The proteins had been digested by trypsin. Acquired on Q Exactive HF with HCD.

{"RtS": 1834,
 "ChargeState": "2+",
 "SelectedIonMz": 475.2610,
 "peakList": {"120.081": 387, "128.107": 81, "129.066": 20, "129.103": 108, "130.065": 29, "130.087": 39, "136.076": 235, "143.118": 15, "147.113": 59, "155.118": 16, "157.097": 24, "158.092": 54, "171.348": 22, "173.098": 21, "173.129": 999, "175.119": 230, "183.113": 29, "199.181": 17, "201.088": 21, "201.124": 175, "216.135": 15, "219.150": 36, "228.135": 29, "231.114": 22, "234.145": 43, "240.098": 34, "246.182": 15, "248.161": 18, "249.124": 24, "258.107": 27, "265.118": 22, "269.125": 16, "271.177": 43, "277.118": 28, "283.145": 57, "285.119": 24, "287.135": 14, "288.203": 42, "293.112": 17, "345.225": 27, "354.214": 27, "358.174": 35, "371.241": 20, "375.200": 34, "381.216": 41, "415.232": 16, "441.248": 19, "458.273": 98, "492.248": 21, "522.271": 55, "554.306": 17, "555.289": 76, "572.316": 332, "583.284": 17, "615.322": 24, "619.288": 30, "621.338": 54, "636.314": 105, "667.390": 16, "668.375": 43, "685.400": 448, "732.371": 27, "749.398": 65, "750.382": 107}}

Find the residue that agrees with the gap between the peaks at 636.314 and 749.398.
Peak-to-peak difference 113.084; matches leucine or isoleucine (L/I), residue mass 113.084.

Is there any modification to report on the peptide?
Yes, specifically oxidation on M6.

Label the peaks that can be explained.
* 158.092 = y1-17
* 173.129 = a2
* 175.119 = y1
* 183.113 = b2-18
* 201.124 = b2
* 271.177 = y2-17
* 288.203 = y2
* 371.241 = y3-64
* 375.200 = y6^2
* 458.273 = y4-64
* 522.271 = y4
* 572.316 = y5-64
* 619.288 = y5-17
* 636.314 = y5
* 685.400 = y6-64
* 732.371 = y6-17
* 749.398 = y6

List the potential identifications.
  SIINSM[+15.9949]LR (0.99)

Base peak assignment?
The peak at m/z 173.129 comes from a2, that is, the first 2 residues (SI), charge 1+, minus CO.